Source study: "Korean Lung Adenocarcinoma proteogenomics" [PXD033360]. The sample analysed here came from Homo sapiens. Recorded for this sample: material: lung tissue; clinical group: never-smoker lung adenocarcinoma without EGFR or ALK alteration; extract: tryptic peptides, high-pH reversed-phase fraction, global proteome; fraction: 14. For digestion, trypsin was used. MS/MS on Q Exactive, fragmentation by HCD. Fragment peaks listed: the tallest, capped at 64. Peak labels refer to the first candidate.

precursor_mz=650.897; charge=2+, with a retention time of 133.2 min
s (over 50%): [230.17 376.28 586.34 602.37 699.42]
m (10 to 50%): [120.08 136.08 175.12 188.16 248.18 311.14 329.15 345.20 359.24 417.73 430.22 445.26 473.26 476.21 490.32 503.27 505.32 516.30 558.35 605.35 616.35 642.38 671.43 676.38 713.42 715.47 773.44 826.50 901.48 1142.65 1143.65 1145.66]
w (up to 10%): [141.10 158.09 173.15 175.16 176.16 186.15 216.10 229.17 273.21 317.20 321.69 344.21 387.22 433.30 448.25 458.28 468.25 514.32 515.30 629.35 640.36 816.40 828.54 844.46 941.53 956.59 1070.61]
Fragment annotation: 230.17 [whole tag]; 317.20 [a1]; 345.20 [b1]; 376.28 [y1]; 445.26 [a2]; 473.26 [b2]; 505.32 [y2]; 558.35 [a3]; 586.34 [b3]; 602.37 [y3]; 642.38 [prec-NH3++]; 671.43 [a4]; 699.42 [b4]; 828.54 [y5]; 956.59 [y6]
Best candidate: (+229.16)-DQLLPEK(+229.16)
Match confidence: very strong, 99%
PTMs: a TMT 6/10/11-plex tag on the N-terminus and a TMT 6/10/11-plex tag on K7
Explained intensity: 48%
Source protein: Zinc finger protein 384 (ZNF384, Q8TF68)
Measured neutral mass: 1299.779 Da